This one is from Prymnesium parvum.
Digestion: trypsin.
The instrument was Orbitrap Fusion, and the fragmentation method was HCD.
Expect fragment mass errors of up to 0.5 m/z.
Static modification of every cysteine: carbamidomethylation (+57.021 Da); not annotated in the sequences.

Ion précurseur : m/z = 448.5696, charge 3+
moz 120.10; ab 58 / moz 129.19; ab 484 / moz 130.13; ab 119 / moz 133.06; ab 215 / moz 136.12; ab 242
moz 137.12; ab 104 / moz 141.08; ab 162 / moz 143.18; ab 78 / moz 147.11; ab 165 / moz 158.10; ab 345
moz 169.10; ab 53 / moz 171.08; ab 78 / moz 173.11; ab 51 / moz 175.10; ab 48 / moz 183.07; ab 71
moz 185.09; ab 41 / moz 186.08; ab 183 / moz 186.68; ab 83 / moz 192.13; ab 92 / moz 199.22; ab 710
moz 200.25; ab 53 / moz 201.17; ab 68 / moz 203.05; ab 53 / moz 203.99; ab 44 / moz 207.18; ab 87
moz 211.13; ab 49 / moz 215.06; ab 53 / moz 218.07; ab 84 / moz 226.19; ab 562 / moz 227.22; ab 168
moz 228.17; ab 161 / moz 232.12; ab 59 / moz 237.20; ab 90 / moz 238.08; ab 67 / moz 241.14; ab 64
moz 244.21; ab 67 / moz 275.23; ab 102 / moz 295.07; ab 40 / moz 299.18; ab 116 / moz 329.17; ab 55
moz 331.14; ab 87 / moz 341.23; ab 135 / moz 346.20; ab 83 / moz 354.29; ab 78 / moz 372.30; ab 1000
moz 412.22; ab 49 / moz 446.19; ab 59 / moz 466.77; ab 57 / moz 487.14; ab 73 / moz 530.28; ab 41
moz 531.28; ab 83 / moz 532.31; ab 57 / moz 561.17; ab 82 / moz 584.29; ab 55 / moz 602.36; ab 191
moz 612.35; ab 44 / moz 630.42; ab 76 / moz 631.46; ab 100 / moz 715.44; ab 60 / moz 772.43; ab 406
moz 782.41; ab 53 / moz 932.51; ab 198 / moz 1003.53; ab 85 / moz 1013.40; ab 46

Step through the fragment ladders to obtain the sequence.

At charge 3+, a precursor m/z of 448.5696 gives a neutral mass of 1342.687 Da.

With water plus a proton (19.018) as the starting point, the y ladder from the C-terminus reads:
y1 147.11: +128.09 = K/Q
y2 275.23: +128.12 = K/Q
y3 372.30: +97.07 = P
y5 602.36: +230.06 = possibly D + D, or E + T, or M + V
y6 715.44: +113.08 = L/I
y7 772.43: +56.99 = G
y8 932.51: +160.08 = C(+57.02)
y9 1003.53: +71.02 = A
Between the last y ion and the whole peptide (MH+): 340.16 = a gap, left open

Take a proton (1.007) as the start and read the b series from the N-terminus:
b? 341.23: +340.22 = a gap, left open
b? 412.22: +70.99 = A

That gives {340.22}ACGL{230.06}P(K/Q)(K/Q); these steps do not settle the rest. Any L could be I.

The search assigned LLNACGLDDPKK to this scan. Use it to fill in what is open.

340.22 = LLN (calculated 340.211)
230.06 = DD (calculated 230.054)
Whole peptide: calculated 1342.691 Da, measured 1342.687.

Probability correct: 0.99
Assignments: y1 (147.11); y2 (275.23); y3 (372.30); y3(2+) (186.68); y4(2+) (244.21); y5 (602.36); y6 (715.44); y7 (772.43); y8 (932.51); y8(2+) (466.77); y9 (1003.53); b3 (341.23); b4 (412.22); y1-H2O (129.19); y3-H2O (354.29); y5-H2O (584.29); b6-NH3 (612.35); a2 (199.22)